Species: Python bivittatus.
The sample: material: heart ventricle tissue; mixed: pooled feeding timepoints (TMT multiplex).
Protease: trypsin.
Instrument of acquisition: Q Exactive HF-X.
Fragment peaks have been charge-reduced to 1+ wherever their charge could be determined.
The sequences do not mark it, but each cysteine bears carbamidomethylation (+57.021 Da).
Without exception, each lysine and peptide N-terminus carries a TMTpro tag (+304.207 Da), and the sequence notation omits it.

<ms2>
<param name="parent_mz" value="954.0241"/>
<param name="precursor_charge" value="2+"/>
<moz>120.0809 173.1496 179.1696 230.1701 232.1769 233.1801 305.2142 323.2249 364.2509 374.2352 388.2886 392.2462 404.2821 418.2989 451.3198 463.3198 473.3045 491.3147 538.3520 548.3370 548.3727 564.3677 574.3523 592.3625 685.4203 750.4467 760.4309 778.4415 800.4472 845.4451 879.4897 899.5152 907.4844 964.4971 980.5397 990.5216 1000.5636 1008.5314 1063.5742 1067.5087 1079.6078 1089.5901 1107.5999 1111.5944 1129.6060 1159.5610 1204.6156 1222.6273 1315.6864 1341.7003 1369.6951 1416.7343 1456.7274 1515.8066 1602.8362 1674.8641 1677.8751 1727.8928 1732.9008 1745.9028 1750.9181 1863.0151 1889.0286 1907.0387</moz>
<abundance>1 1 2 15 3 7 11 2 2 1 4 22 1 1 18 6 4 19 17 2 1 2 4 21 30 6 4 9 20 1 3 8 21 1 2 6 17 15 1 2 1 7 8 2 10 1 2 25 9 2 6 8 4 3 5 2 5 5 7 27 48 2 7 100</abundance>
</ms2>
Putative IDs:
- SVTWETVDFSK: confident, 99%
PTMs: only the fixed ones; Theoretical neutral mass: 1906.0333 Da; Mass error: +0.2 ppm; Intensity explained: 74%; Bonds covered: 10 of 10; From protein: sulfite oxidase (SUOX, A0A9F2KVL2); Residues: 412-422; Residues the ladder does not order: none
What each peak is: 120.08 is imm. F; 305.21 is intact tag; 364.25 is a1; 392.25 is b1; 451.32 is y1; 463.32 is a2; 473.30 is b2-18; 491.31 is b2; 538.35 is y2; 564.37 is a3; 574.35 is b3-18; 592.36 is b3; 685.42 is y3; 750.45 is a4; 760.43 is b4-18; 778.44 is b4; 800.45 is y4; 879.49 is a5; 899.52 is y5; 907.48 is b5; 980.54 is a6; 990.52 is b6-18; 1000.56 is y6; 1008.53 is b6; 1079.61 is a7; 1089.59 is b7-18; 1107.60 is b7; 1111.59 is y7-18; 1129.61 is y7; 1204.62 is b8-18; 1222.63 is b8; 1315.69 is y8; 1341.70 is a9; 1369.70 is b9; 1416.73 is y9; 1456.73 is b10; 1515.81 is y10; 1907.04 is prec